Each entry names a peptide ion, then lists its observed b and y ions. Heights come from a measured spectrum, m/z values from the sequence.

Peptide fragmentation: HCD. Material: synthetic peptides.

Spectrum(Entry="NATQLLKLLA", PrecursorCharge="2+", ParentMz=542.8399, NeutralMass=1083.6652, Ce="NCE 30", ms2={186.087: (609, "b2"), 203.139: (366, "y2"), 385.232: (146, "b7++"), 441.774: (171, "b8++"), 444.318: (268, "y4"), 528.278: (244, "b5"), 557.402: (390, "y5"), 641.362: (439, "b6"), 670.486: (317, "y6"), 769.457: (292, "b7"), 798.545: (146, "y7"), 882.541: (999, "b8"), 899.592: (390, "y8")})

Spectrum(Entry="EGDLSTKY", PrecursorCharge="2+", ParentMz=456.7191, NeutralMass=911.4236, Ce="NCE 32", ms2={182.081: (549, "y1"), 187.071: (30, "b2"), 302.098: (120, "b3"), 306.174: (10, "y5++"), 310.176: (769, "y2"), 411.224: (310, "y3"), 498.256: (999, "y4"), 611.340: (150, "y5"), 726.367: (70, "y6"), 731.357: (20, "b7"), 783.388: (70, "y7")})

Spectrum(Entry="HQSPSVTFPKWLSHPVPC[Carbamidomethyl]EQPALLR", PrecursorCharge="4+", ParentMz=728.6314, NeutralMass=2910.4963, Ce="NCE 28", ms2={175.119: (98, "y1"), 266.125: (215, "b2"), 353.157: (59, "b3"), 369.182: (39, "b7++"), 537.242: (39, "b5"), 542.284: (725, "y9++"), 544.948: (176, "b14+++"), 569.377: (176, "y5"), 577.298: (78, "b15+++"), 591.819: (20, "y10++"), 601.651: (235, "y15+++"), 610.321: (372, "b16+++"), 636.310: (59, "b6"), 640.345: (59, "y11++"), 697.436: (59, "y6"), 737.358: (59, "b7"), 748.388: (78, "b13++"), 752.390: (20, "y13++"), 816.918: (353, "b14++"), 826.478: (98, "y7"), 853.790: (39, "y22+++"), 865.444: (39, "b15++"), 875.441: (39, "b23+++"), 882.800: (39, "y23+++"), 884.426: (137, "b8"), 901.972: (78, "y15++"), 914.978: (196, "b16++"), 925.486: (78, "y24+++"), 986.509: (78, "y8"), 1014.546: (98, "y17++"), 1083.562: (999, "y9"), 1182.630: (20, "y10"), 1279.683: (78, "y11")})

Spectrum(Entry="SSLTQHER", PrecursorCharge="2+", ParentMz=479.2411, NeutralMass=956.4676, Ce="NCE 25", ms2={175.071: (190, "b2"), 175.119: (140, "y1"), 285.143: (20, "y4++"), 288.155: (80, "b3"), 304.162: (180, "y2"), 335.667: (290, "y5++"), 389.203: (150, "b4"), 392.209: (759, "y6++"), 435.725: (370, "y7++"), 441.220: (400, "y3"), 517.262: (30, "b5"), 569.279: (470, "y4"), 654.321: (70, "b6"), 670.327: (999, "y5"), 783.411: (350, "y6"), 870.443: (20, "y7")})

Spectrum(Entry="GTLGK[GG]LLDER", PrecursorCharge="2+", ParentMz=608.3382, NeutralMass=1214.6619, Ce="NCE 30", ms2={159.076: (90, "b2"), 175.119: (110, "y1"), 272.160: (20, "b3"), 304.162: (789, "y2"), 329.182: (50, "b4"), 419.188: (380, "y3"), 444.251: (160, "y6++"), 472.762: (230, "y7++"), 529.304: (440, "y8++"), 532.273: (400, "y4"), 571.320: (180, "b5"), 579.828: (120, "y9++"), 645.357: (749, "y5"), 684.404: (120, "b6"), 797.488: (80, "b7"), 887.495: (280, "y6"), 912.515: (90, "b8"), 944.516: (999, "y7"), 1041.557: (20, "b9"), 1057.600: (190, "y8")})

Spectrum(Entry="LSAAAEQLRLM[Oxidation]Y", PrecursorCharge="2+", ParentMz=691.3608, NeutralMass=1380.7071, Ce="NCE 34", ms2={182.081: (166, "y1"), 201.123: (888, "b2"), 272.160: (805, "b3"), 329.117: (278, "y2"), 343.198: (416, "b4"), 414.235: (166, "b5"), 442.201: (111, "y3"), 470.764: (55, "b9++"), 527.306: (55, "b10++"), 543.277: (55, "b6"), 598.302: (694, "y4"), 671.336: (55, "b7"), 711.386: (638, "y5"), 839.444: (721, "y6"), 940.521: (250, "b9"), 968.487: (888, "y7"), 1039.524: (999, "y8"), 1053.605: (55, "b10"), 1110.561: (500, "y9"), 1181.598: (305, "y10"), 1268.630: (222, "y11")})

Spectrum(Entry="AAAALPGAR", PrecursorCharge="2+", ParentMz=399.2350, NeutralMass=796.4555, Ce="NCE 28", ms2={143.081: (250, "b2"), 175.119: (50, "y1"), 200.619: (60, "y4++"), 214.119: (260, "b3"), 257.161: (110, "y5++"), 285.156: (190, "b4"), 303.178: (20, "y3"), 398.240: (30, "b5"), 400.230: (999, "y4"), 513.314: (250, "y5"), 584.352: (280, "y6"), 655.389: (360, "y7"), 726.426: (20, "y8")})